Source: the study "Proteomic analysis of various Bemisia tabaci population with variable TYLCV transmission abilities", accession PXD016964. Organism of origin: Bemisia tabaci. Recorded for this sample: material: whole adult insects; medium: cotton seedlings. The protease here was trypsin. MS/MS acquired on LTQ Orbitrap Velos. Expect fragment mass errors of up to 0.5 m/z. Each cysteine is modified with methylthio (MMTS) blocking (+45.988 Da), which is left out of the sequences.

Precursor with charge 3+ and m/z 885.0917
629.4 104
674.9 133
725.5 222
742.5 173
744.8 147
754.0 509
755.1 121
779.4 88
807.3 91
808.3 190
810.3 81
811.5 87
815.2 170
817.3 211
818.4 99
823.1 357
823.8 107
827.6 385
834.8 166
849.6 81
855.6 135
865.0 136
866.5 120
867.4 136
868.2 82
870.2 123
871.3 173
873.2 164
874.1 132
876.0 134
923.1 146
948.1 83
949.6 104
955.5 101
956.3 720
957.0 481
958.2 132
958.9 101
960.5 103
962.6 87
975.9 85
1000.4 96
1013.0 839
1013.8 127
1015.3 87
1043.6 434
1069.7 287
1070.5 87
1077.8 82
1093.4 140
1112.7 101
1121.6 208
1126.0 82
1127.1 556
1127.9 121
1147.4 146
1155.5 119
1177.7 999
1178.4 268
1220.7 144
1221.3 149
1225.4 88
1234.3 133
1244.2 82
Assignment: DALTDLLEEFGTEDGGFKGDLPEGK
Probability: 99%
PTMs: none; Theoretical neutral mass: 2652.2443 Da; Cleavages seen: 12 of 24; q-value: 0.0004; Protein match: Pur-alpha (BEMITA_LOCUS5945, A0A9P0F0L1); Species: Bemisia tabaci; Measured neutral mass: 2652.253 Da; Order not fixed by the main ion series: D1-A2, E13-L21, P22-K25
Fragment assignments:
629.4	b6
674.9	y13 2+
725.5	y14 2+
742.5	b7
754.0	y15 2+
823.1	y23 3+
827.6	y16 2+
871.3	b8
956.3	y18 2+
1000.4	b9
1013.0	y19 2+
1069.7	y20 2+
1112.7	b21 2+
1127.1	y21 2+
1147.4	b10
1177.7	y22 2+
1234.3	y23 2+